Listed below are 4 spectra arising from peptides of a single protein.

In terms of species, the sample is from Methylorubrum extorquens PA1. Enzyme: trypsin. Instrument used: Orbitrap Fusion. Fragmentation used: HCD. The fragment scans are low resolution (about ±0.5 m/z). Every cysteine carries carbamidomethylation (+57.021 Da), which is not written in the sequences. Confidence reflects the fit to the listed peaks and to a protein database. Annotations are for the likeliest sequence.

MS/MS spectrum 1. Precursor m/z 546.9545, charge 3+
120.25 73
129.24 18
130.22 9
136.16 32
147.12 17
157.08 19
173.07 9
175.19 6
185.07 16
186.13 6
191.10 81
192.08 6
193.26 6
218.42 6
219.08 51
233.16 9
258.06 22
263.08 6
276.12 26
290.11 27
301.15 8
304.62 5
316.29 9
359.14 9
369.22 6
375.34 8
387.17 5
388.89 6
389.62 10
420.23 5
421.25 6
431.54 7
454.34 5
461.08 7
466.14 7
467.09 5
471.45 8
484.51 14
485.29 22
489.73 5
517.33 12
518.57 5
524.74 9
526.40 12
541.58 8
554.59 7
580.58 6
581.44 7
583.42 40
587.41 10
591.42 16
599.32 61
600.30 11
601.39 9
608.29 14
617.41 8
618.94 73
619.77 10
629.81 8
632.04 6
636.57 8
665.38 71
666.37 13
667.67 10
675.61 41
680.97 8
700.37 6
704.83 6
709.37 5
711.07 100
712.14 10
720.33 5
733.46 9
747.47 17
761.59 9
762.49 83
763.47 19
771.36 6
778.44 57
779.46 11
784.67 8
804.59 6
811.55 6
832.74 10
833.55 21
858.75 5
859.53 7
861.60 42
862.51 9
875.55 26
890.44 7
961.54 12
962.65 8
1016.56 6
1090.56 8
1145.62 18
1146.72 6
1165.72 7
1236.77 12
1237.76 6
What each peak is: 147.12 is y1 | 608.29 is y5 | 665.38 is y6 | 778.44 is y7 | 389.62 is y7++ | 369.22 is b3 | 185.07 is b3++ | 599.32 is b5 | 762.49 is b6 | 861.60 is b7 | 580.58 is b10++ | 859.53 is y8-H2O | 120.25 is immonium F | 136.16 is immonium Y | 600.30 is b5 iso1 | 666.37 is y6 iso1 | 763.47 is b6 iso1 | 779.46 is y7 iso1 | 862.51 is b7 iso1
Best candidate: RVLDDYVIGQDFAK - confident, 99%

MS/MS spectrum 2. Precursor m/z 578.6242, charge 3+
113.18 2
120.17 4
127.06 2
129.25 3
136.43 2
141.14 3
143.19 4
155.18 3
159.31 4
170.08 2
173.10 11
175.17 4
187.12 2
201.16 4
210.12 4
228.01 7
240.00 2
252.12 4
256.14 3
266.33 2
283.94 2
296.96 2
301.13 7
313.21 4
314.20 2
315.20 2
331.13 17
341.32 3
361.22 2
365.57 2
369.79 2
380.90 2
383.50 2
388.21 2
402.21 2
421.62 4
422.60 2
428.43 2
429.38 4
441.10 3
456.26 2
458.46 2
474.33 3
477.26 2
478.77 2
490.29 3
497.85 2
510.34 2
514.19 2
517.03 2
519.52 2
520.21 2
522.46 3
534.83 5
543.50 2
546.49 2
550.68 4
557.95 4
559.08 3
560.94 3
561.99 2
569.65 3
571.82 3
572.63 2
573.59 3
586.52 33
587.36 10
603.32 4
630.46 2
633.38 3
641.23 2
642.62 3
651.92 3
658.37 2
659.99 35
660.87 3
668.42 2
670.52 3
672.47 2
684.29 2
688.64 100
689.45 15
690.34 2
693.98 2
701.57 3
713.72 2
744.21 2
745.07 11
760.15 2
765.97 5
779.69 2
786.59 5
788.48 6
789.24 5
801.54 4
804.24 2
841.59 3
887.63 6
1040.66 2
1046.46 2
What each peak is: 175.17 is y1 | 331.13 is y2 | 478.77 is y8++ | 586.52 is y11++ | 659.99 is y12++ | 688.64 is y13++ | 745.07 is y14++ | 788.48 is y15++ | 120.17 is immonium F
Best candidate: GTSIGFGASVQAPDDRR - confident, 99%

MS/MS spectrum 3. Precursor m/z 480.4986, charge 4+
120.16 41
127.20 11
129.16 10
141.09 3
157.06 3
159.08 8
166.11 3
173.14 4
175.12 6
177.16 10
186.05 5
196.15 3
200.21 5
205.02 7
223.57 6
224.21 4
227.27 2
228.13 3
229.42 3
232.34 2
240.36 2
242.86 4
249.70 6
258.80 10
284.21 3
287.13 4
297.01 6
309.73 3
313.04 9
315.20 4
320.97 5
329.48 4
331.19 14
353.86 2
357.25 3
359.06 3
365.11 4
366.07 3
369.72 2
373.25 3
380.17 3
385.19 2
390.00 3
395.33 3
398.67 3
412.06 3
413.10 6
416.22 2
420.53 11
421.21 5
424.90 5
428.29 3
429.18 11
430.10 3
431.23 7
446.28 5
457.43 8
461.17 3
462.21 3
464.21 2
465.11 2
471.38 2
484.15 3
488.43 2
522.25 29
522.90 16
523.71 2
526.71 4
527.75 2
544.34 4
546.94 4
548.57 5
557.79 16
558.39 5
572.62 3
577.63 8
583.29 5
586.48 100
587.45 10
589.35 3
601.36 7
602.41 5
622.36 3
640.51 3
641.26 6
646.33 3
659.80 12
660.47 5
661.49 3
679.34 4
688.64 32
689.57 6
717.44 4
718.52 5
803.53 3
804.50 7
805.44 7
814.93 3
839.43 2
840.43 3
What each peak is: 175.12 is y1 | 331.19 is y2 | 446.28 is y3 | 522.25 is y9++ | 557.79 is y10++ | 586.48 is y11++ | 659.80 is y12++ | 688.64 is y13++ | 186.05 is b2 | 431.23 is b5 | 601.36 is b7 | 429.18 is y3-NH3 or y7++ | 120.16 is immonium F
Best candidate: GKGTSIGFGASVQAPDDRR - confident, 99%

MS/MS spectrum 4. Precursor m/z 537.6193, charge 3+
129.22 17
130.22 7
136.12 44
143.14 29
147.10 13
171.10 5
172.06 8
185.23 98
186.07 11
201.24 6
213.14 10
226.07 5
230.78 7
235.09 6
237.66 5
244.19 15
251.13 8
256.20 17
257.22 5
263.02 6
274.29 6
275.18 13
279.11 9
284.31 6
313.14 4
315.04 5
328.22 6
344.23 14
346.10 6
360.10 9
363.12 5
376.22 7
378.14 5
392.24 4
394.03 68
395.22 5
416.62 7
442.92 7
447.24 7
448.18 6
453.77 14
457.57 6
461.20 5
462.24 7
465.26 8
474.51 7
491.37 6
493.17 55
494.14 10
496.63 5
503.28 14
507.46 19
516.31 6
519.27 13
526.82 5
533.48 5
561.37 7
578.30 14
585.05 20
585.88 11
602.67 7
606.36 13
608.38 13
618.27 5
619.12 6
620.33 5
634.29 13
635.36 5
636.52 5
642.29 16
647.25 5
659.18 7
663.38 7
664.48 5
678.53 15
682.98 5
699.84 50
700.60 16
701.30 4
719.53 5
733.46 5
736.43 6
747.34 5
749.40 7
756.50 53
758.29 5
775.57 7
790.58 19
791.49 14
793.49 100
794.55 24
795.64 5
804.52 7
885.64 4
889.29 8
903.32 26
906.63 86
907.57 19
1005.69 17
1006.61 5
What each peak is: 147.10 is y1 | 275.18 is y2 | 493.17 is y4 | 608.38 is y5 | 736.43 is y6 | 793.49 is y7 | 906.63 is y8 | 453.77 is y8++ | 1005.69 is y9 | 503.28 is y9++ | 585.05 is y10++ | 642.29 is y11++ | 699.84 is y12++ | 756.50 is y13++ | 213.14 is b2 | 606.36 is b5 | 129.22 is y1-H2O | 185.23 is a2 | 136.12 is immonium Y | 494.14 is y4 iso1 | 794.55 is y7 iso1 | 907.57 is y8 iso1 | 1006.61 is y9 iso1
Best candidate: VLDDYVIGQDFAKK - confident, 99%

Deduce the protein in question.
ATP-dependent Clp protease ATP-binding subunit ClpX (clpX, A9W5F6).

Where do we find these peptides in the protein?
RVLDDYVIGQDFAK (71-84), VLDDYVIGQDFAKK (72-85), GKGTSIGFGASVQAPDDRR (261-279), GTSIGFGASVQAPDDRR (263-279).

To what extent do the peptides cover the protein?
8% coverage, from 34 of 423 residues.